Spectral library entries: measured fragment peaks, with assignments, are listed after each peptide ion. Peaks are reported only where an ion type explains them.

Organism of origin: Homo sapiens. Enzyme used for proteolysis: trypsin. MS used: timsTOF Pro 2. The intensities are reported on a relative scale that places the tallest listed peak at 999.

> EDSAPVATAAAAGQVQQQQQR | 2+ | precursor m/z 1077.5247
303.176 13 y2
581.246 10 b6-H2O
599.272 34 b6
670.310 14 b7
687.351 32 y5
771.347 24 b8
815.406 29 y6
876.468 42 y17(2+)
895.408 10 b10-H2O
914.485 51 y7
966.450 28 b11-H2O
984.450 51 b11
1055.497 21 b12
1099.552 47 y9
1170.586 27 y10
1241.630 62 y11
1312.660 36 y12
1449.724 11 b16-H2O
1734.858 23 y17-NH3
2154.041 999 prec
Certainty: 0.99